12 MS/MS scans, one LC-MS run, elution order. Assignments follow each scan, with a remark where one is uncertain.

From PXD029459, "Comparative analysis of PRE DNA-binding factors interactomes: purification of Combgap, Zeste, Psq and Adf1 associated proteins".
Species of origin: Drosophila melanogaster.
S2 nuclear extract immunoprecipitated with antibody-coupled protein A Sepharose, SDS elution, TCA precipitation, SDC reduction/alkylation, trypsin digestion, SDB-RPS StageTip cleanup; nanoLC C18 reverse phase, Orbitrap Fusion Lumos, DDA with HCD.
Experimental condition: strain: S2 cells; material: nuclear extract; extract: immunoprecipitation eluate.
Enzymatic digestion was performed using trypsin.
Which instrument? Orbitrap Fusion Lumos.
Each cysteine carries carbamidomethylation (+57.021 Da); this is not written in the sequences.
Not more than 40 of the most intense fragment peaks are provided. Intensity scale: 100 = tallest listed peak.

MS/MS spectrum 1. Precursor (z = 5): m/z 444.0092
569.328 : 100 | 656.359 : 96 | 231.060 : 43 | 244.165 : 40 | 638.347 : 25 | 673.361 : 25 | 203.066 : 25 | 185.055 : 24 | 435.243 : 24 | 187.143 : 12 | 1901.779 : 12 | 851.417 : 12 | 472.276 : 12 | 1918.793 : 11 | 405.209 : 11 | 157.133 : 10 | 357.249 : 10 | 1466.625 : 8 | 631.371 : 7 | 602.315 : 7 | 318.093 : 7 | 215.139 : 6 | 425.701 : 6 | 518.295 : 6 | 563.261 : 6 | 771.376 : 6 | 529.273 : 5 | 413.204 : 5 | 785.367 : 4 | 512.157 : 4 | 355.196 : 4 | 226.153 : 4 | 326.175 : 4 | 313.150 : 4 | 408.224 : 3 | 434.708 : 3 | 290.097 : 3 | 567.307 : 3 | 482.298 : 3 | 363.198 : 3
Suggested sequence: ALLNNSHYYHM[Oxidation]AHSGDLEK [60%]
Precursor neutral mass: 2215.010 Da
Peak labels: 1901.779 = y16-NH3 | 1918.793 = y16 | 157.133 = a2 | 1466.625 = y12 | 785.367 = y7
Likely co-fragmented peptide: DDSPDLPK (2+), giving 231.060 = b2 | 244.165 = y2 | 318.093 = b3 | 357.249 = y3 | 472.276 = y4 | 569.328 = y5 | 656.359 = y6

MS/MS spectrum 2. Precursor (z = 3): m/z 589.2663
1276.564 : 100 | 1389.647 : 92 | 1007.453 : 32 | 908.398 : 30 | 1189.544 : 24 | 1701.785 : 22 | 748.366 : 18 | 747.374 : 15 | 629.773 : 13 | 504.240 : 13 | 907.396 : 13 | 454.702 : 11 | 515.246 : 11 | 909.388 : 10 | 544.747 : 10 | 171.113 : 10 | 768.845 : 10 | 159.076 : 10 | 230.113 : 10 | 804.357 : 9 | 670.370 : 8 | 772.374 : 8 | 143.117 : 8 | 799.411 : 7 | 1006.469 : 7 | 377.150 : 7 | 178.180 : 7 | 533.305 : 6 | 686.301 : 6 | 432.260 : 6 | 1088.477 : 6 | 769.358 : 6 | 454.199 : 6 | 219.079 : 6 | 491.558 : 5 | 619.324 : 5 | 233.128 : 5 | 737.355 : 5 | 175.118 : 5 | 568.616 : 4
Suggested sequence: SAAM[Oxidation]LSTCEEHTGLSR [99%]
Precursor error: -0.0 ppm
Cleavages seen: 11 of 15
Taxon: Drosophila melanogaster
Precursor neutral mass: 1764.777 Da
Stretches of unproven order: S1-A2, C8-E9, G13-S15
Peak labels: 1276.564 = y11 | 1389.647 = y12 | 1189.544 = y10 | 629.773 = y11-H2O++ | 544.747 = y9++ | 171.113 = internal-GL | 768.845 = y13++ | 159.076 = b2 | 230.113 = b3 | 804.357 = y14++ | 670.370 = y6 | 143.117 = internal-GL-CO | 799.411 = y7 | 377.150 = b4 | 533.305 = y5 | 432.260 = y4 | 1088.477 = y9 | 219.079 = internal-AM[Oxidation] | 175.118 = y1

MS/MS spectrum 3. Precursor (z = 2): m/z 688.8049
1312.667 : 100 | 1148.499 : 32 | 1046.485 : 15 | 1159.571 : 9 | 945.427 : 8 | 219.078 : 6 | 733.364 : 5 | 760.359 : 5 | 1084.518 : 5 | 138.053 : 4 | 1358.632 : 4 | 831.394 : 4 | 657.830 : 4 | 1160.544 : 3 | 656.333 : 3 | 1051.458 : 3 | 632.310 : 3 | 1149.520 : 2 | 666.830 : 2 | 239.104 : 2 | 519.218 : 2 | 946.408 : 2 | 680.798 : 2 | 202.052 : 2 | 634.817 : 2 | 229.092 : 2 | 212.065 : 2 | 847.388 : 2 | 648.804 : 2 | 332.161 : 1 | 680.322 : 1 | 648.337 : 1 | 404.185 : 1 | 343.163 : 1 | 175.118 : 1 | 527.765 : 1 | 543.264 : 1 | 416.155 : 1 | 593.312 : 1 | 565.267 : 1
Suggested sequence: NNPGM[Oxidation]NPAEFNR [90%]
Precursor error: +1.0 ppm
Cleavages seen: 6 of 11
Precursor neutral mass: 1375.595 Da
Stretches of unproven order: G4-M5, P7-A8, E9-N11
Peak labels: 1148.499 = y10 | 733.364 = y6 | 1051.458 = y9 | 229.092 = b2 | 212.065 = b2-NH3 | 847.388 = y7 | 175.118 = y1 | 565.267 = y4

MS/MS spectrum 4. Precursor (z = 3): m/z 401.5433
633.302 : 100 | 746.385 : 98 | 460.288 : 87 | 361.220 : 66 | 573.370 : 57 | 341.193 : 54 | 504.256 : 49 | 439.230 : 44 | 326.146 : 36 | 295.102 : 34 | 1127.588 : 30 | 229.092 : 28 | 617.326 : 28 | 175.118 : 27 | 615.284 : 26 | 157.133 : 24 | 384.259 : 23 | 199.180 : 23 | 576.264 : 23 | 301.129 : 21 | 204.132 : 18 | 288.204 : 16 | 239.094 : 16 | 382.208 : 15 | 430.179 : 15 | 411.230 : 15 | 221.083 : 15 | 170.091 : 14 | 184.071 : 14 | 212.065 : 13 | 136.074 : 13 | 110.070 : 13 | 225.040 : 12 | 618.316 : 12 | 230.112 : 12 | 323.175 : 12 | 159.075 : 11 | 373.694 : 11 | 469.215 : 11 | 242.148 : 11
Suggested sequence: GGTGAIIEYHGK [90%]
Precursor error: -0.9 ppm
Cleavages seen: 5 of 11
Taxon: Drosophila melanogaster
Precursor neutral mass: 1201.608 Da
Stretches of unproven order: G1-I6, G11-K12
Peak labels: 633.302 = y5 | 746.385 = y6 | 341.193 = y3 | 504.256 = y4 | 439.230 = b6-H2O | 326.146 = b5-H2O | 1127.588 = y11-H2O | 615.284 = y5-H2O | 301.129 = internal-YH | 204.132 = y2 | 136.074 = imm Y | 110.070 = imm H | 230.112 = internal-TGA | 159.075 = internal-GT | 373.694 = y6++ | 242.148 = internal-GAI

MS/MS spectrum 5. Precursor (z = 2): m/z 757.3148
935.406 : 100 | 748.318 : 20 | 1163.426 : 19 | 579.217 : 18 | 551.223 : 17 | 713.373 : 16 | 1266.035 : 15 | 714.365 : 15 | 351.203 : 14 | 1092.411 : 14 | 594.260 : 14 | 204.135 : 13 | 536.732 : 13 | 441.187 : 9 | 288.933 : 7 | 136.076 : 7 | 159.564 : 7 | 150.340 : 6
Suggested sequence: YYDHPDGEDAFGK [99%]
Precursor error: -0.5 ppm
Cleavages seen: 6 of 12
Taxon: Drosophila melanogaster
Precursor neutral mass: 1512.615 Da
Stretches of unproven order: P5-D9, G12-K13
Peak labels: 935.406 = y9 | 748.318 = precursor-H2O++ | 1163.426 = b10 | 579.217 = b4 | 551.223 = a4 | 351.203 = y3 | 1092.411 = b9 | 594.260 = y11++ | 204.135 = y2 | 536.732 = y10++ | 136.076 = imm Y

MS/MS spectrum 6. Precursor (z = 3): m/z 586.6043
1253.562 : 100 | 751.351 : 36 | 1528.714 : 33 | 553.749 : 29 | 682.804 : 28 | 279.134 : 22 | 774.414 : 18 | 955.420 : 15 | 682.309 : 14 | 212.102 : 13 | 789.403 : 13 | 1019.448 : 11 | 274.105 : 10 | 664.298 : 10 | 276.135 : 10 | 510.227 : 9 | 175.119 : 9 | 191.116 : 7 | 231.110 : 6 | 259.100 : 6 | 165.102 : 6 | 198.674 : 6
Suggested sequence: ASAFQFSDDEEEVKR [90%]
Precursor error: +0.4 ppm
Cleavages seen: 6 of 14
Taxon: Drosophila melanogaster
Precursor neutral mass: 1756.791 Da
Stretches of unproven order: A1-A3, F4-Q5, E10-K14
Peak labels: 1253.562 = y10 | 1528.714 = y12 | 553.749 = y9++ | 682.804 = y11-NH3++ | 682.309 = y11-H2O++ | 212.102 = b3-H2O | 789.403 = y6 | 1019.448 = y8 | 276.135 = internal-FQ | 510.227 = y8++ | 175.119 = y1

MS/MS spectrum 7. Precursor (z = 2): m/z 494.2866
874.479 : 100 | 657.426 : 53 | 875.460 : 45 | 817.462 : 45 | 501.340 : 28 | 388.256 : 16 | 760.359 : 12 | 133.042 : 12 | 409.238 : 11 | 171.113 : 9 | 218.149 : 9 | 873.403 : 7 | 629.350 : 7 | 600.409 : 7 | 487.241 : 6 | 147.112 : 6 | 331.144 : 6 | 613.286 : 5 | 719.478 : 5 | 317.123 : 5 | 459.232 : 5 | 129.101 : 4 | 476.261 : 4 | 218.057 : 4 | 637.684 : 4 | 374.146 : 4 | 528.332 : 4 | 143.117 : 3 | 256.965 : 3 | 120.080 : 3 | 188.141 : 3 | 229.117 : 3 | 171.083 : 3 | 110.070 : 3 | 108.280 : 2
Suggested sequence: IGCGVIGIAK [99%]
Precursor error: +0.4 ppm
Cleavages seen: 8 of 9
Taxon: Drosophila melanogaster
Precursor neutral mass: 986.559 Da
Stretches of unproven order: G7-I8
Peak labels: 874.479 = y9 | 657.426 = y7 | 817.462 = y8 | 501.340 = y5 | 388.256 = y4 | 133.042 = imm C(cam) | 409.238 = y8++ | 171.113 = b2 | 218.149 = y2 | 600.409 = y6 | 487.241 = b5 | 147.112 = y1 | 331.144 = b3 | 129.101 = y1-H2O | 143.117 = a2

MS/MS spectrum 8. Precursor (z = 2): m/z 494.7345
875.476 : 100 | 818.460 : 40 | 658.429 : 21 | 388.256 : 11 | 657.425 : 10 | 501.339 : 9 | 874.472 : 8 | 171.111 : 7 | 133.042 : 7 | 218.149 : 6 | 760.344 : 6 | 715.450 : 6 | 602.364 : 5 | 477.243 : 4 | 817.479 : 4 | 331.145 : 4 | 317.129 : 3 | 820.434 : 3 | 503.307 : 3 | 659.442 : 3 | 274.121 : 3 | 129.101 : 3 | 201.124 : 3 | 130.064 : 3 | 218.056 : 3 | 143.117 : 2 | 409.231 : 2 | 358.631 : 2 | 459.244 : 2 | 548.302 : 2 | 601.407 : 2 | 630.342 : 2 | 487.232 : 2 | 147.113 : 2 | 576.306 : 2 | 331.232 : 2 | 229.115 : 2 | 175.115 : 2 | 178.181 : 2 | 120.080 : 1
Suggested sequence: LDFTYSDK [85%]
Precursor error: -0.5 ppm
Cleavages seen: 3 of 7
Taxon: Drosophila melanogaster
Precursor neutral mass: 987.454 Da
Stretches of unproven order: L1-D2, F3-T4, Y5-D7
Peak labels: 760.344 = y6 | 477.243 = b4 | 129.101 = y1-H2O | 201.124 = a2 | 147.113 = y1 | 229.115 = b2 | 120.080 = imm F
Likely co-fragmented peptide: IGCGVIGIAK (2+), giving 171.111 = b2 | 218.149 = y2 | 331.145 = b3 | 331.232 = y3 | 388.256 = y4 | 487.232 = b5 | 501.339 = y5 | 657.425 = y7

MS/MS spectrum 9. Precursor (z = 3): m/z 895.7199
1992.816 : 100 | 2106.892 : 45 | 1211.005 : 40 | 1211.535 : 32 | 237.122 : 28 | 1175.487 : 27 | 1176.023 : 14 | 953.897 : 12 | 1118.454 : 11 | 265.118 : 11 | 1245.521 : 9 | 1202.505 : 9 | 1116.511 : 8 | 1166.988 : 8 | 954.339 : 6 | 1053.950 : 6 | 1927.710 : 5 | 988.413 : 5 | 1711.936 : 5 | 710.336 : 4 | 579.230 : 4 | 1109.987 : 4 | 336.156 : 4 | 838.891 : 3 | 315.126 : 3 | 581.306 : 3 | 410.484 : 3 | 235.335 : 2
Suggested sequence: TYANELSDDTDSKEDQYESTFAR [90%]
Precursor error: +0.6 ppm
Cleavages seen: 9 of 22
Taxon: Drosophila melanogaster
Precursor neutral mass: 2684.138 Da
Stretches of unproven order: T1-Y2, L6-S7, D8-K13, D15-Y17, S19-R23
Peak labels: 2106.892 = y18 | 1211.005 = y21++ | 237.122 = a2 | 1175.487 = y20++ | 953.897 = y16++ | 1118.454 = y19++ | 265.118 = b2 | 1245.521 = y10 | 1202.505 = y21-NH3++ | 1116.511 = y9 | 1166.988 = y20-NH3++ | 1053.950 = y18++ | 988.413 = b17++ | 710.336 = y6 | 579.230 = b5 | 1109.987 = y19-NH3++ | 336.156 = b3 | 315.126 = internal-ANE | 581.306 = y5

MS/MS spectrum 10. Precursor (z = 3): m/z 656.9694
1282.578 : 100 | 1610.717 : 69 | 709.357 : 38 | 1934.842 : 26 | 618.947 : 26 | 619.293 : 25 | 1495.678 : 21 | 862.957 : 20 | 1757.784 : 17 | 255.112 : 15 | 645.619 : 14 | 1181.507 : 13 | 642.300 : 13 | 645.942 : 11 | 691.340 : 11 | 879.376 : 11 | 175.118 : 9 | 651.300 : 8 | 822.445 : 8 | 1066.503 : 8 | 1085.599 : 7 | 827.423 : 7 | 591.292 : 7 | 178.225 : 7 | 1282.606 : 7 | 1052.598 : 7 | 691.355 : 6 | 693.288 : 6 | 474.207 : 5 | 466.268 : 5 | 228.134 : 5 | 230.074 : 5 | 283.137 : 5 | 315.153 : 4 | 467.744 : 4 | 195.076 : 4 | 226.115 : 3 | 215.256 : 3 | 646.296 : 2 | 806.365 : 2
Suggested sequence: NPFDNVTDDELNEYKR [99%]
Precursor error: +0.1 ppm
Cleavages seen: 11 of 15
Precursor neutral mass: 1967.886 Da
Stretches of unproven order: T7-D8, D9-E10, N12-E13, Y14-K15
Peak labels: 1282.578 = y10 | 1610.717 = y13 | 709.357 = y5 | 618.947 = y15+++ | 1495.678 = y12 | 1757.784 = y14 | 691.340 = y11++ | 175.118 = y1 | 651.300 = precursor-NH3+++ | 822.445 = y6 | 1066.503 = y8 | 691.355 = y5-H2O | 474.207 = b4 | 466.268 = y3 | 228.134 = internal-LN | 230.074 = internal-DN | 195.076 = b2-NH3

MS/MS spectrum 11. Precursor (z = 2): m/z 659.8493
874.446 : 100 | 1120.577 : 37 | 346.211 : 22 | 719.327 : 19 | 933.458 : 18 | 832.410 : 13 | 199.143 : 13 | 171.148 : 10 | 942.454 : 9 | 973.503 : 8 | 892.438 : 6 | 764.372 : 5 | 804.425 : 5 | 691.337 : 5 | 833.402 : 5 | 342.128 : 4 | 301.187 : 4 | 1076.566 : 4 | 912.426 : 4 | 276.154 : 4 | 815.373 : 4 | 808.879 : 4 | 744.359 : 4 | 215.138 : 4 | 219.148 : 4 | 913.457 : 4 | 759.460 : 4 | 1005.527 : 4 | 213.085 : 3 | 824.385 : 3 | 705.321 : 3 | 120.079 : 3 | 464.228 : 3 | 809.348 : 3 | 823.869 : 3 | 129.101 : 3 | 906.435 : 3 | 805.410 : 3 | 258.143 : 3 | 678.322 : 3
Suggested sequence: ELALQIEM[Oxidation]EVK [90%]
Precursor error: -0.7 ppm
Cleavages seen: 4 of 10
Taxon: Drosophila melanogaster
Precursor neutral mass: 1317.684 Da
Stretches of unproven order: E1-L2, I6-K11
Peak labels: 874.446 = y7-H2O | 892.438 = y7 | 764.372 = y6 | 1076.566 = y9 | 215.138 = a2 | 1005.527 = y8 | 129.101 = y1-H2O

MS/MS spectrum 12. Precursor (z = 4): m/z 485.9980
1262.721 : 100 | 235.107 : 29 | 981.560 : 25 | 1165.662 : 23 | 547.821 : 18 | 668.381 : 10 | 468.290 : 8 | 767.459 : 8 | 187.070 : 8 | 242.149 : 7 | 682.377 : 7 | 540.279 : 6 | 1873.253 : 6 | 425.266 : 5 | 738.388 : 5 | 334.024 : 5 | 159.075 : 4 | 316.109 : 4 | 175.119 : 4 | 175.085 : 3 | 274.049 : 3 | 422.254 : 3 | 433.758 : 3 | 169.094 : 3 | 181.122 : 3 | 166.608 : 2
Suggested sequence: DFGEETPALDVVKDHLR [99%]
Precursor error: -0.5 ppm
Cleavages seen: 11 of 16
Taxon: Drosophila melanogaster
Precursor neutral mass: 1939.963 Da
Stretches of unproven order: D1-E5, H15-L16
Peak labels: 1262.721 = y11 | 235.107 = a2 | 981.560 = y8 | 1165.662 = y10 | 547.821 = y9++ | 668.381 = y5 | 767.459 = y6 | 187.070 = internal-GE | 682.377 = y12++ | 540.279 = y4 | 425.266 = y3 | 738.388 = y13-NH3++ | 159.075 = internal-GE-CO | 175.119 = y1 | 433.758 = y7++